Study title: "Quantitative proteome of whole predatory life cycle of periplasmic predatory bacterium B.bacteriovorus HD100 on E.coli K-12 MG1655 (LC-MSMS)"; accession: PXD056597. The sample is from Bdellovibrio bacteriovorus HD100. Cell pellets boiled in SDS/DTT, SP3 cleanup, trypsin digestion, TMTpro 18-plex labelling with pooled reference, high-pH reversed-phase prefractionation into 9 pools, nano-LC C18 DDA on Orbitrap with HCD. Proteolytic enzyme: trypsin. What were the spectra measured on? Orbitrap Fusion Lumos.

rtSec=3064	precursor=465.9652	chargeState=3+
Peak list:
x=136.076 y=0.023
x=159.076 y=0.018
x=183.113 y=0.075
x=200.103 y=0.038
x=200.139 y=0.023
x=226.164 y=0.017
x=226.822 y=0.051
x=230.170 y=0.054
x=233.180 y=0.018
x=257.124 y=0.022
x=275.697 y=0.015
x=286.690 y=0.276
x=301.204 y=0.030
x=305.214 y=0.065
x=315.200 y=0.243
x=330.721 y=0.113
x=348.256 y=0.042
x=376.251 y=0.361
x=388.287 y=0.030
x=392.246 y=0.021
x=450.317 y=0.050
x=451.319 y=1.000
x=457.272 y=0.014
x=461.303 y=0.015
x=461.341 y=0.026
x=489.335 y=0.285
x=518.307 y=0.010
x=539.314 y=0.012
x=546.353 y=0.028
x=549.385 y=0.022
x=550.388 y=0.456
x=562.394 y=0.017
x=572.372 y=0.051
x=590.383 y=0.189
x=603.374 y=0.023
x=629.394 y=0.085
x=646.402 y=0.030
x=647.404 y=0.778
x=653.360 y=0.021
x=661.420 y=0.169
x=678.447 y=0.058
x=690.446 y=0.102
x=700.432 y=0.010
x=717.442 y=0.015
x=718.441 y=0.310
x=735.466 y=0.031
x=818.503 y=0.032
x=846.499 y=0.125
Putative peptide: [TMTpro]-ALTGAQVK[TMTpro]
Confidence: very strong
Modifications: a TMTpro tag on the N-terminus and a TMTpro tag on K8
Chemical formula: C50[13C]14H112N12[15N]4O17
Calculated mass: 1394.8742 Da
Error: -0.3 ppm
Intensity explained: 77%
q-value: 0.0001
Source protein: Serine protease, subtilase family (Bd2269, Q6MKV8)
Protein's organism: Bdellovibrio bacteriovorus
Neutral mass: 1394.874 Da
Identified fragments:
TG internal 159.076
AQ internal 200.103
y(1)²⁺ 226.164
GAQ internal 257.124
y(2)²⁺ 275.697
cleaved tag 305.214
a(1) 348.256
b(1) 376.251
y(1) 451.319
a(2) 461.341
b(2) 489.335
y(2) 550.388
b(3)-H2O 572.372
b(3) 590.383
b(4)-H2O 629.394
b(4) 647.404
y(3)-NH3 661.420
y(3) 678.447
a(5) 690.446
b(5)-H2O 700.432
b(5) 718.441
a(6) 818.503
b(6) 846.499